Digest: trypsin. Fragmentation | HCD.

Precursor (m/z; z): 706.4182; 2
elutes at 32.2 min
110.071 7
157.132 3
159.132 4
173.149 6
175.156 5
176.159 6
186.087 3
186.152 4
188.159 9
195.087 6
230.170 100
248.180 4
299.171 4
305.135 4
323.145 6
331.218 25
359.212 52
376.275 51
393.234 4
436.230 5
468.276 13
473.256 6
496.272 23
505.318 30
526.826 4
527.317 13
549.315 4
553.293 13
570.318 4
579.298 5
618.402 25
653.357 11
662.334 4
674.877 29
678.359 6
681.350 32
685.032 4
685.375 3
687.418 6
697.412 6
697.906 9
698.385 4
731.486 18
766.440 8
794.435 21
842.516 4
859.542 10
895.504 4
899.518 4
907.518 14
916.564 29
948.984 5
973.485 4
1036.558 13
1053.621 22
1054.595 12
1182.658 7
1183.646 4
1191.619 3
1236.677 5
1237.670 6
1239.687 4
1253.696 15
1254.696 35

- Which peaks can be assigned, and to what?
  376.275 is y1; 505.318 is y2; 618.402 is y3; 731.486 is y4; 859.542 is y5; 916.564 is y6; 1053.621 is y7; 527.317 is y7++; 359.212 is b1; 496.272 is b2; 553.293 is b3; 681.350 is b4; 794.435 is b5; 907.518 is b6; 1036.558 is b7; 842.516 is y5-NH3; 331.218 is a1; 468.276 is a2; 653.357 is a4; 766.440 is a5; 697.412 is p-H2O++; 697.906 is p-NH3++; 186.087 is internal-GQ; 195.087 is internal-HG; 299.171 is internal-GQL; 323.145 is internal-HGQ; 436.230 is internal-HGQL; 110.071 is imm(H); 230.170 is intact tag

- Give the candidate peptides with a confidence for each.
  [TMT6plex]-EHGQLLEK[TMT6plex], almost certain